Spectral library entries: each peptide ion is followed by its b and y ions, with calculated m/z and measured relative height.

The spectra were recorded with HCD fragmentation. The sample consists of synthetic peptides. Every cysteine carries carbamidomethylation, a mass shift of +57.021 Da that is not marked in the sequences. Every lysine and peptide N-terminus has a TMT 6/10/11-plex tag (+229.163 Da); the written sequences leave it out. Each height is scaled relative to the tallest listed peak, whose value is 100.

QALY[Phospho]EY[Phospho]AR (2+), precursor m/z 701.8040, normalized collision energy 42
175.119 100 y1
246.156 22 y2
358.229 79 b1
429.266 64 b2
489.186 24 y3
542.350 58 b3
618.228 8 y4
785.380 22 b4
861.258 8 y5
914.422 25 b5
974.342 5 y6
1045.379 14 y7
1157.452 3 b6
1228.489 5 b7

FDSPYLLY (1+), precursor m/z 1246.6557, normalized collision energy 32
295.165 1 y2
377.239 16 b1
492.266 100 b2
579.298 53 b3
668.365 2 y5
676.350 11 b4
839.414 48 b5
952.498 36 b6
1065.582 9 b7

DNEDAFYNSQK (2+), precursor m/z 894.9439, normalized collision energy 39
345.197 40 b1
376.276 38 y1
459.240 17 b2
504.334 18 y2
588.283 17 b3
591.366 27 y3
703.310 100 b4
705.409 28 y4
774.347 31 b5
868.473 25 y5
921.415 39 b6
1015.541 8 y6
1084.479 15 b7
1086.578 23 y7
1198.521 13 b8
1201.605 9 y8
1285.553 6 b9
1444.691 7 y10